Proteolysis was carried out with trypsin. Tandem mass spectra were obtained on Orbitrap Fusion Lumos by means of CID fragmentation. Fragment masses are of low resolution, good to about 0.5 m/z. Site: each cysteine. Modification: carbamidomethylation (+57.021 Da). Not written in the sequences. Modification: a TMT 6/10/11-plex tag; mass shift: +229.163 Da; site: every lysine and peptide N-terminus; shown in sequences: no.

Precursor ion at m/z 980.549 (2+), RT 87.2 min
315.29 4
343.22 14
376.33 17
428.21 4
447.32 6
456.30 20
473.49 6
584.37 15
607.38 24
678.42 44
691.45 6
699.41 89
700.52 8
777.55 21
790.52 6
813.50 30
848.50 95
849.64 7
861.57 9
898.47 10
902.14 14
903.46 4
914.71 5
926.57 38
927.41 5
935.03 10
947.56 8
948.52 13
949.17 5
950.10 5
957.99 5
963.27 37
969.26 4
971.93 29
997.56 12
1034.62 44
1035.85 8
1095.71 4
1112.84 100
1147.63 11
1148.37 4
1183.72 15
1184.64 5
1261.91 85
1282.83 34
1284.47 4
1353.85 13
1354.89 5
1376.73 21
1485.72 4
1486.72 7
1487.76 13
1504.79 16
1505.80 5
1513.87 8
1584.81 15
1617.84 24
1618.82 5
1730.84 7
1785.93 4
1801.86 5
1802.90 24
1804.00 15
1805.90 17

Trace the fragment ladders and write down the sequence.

For the precursor at m/z 980.549 in charge state 2+, the neutral mass is 1959.083 Da.

From the C-terminus, the y series, with water plus one proton (19.018) as its origin:
y1 376.33: +357.31 = K(+229.16)
y2 447.32: +70.99 = A
y3 607.38: +160.06 = C(+57.02)
y4 678.42: +71.04 = A
y5 777.55: +99.13 = V
y6 848.50: +70.95 = A
y(n) 1034.62: +186.12 = perhaps W, or A + D, or E + G, or S + V (order unknown)
y(n) 1147.63: +113.01 = L/I
y(n) 1261.91: +114.28 = N
y(n) 1376.73: +114.82 = D
y(n) 1504.79: +128.06 = Q
y(n) 1617.84: +113.05 = L/I
Between the last y ion and the whole peptide (MH+): 342.25 = L/I with the terminal +229.16

Start at 1.007 (a proton) and follow the b series from the N-terminus:
b1 343.22: +342.21 = L/I with the terminal +229.16
b2 456.30: +113.08 = L/I
b3 584.37: +128.07 = Q
b4 699.41: +115.04 = D
b5 813.50: +114.09 = N
b6 926.57: +113.07 = L/I
b7 997.56: +70.99 = A
b8 1112.84: +115.28 = D
b9 1183.72: +70.88 = A
b10 1282.83: +99.11 = V
b11 1353.85: +71.02 = A
b12 1513.87: +160.02 = C(+57.02)
b13 1584.81: +70.94 = A
The last b ion falls 357.27 short of MH+ minus water, which corresponds to K(+229.16)

With a calculated mass of 1959.086 Da, LLQDNIADAVACAK is the matched peptide. Telling L from I takes more than these masses.

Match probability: 0.99
Fragment annotation: 315.29: a1 | 343.22: b1 | 376.33: y1 | 447.32: y2 | 456.30: b2 | 584.37: b3 | 607.38: y3 | 678.42: y4 | 699.41: b4 | 700.52: b4 isotope | 777.55: y5 | 813.50: b5 | 848.50: y6 | 849.64: y6 isotope | 898.47: a6 | 926.57: b6 | 927.41: b6 isotope | 997.56: b7 | 1034.62: y8 | 1095.71: b8-NH3 | 1112.84: b8 | 1147.63: y9 | 1183.72: b9 | 1184.64: b9 isotope | 1261.91: y10 | 1282.83: b10 | 1353.85: b11 | 1354.89: b11 isotope | 1376.73: y11 | 1486.72: y12-H2O | 1487.76: y12-NH3 | 1504.79: y12 | 1505.80: y12 isotope | 1513.87: b12 | 1584.81: b13 | 1617.84: y13 | 1618.82: y13 isotope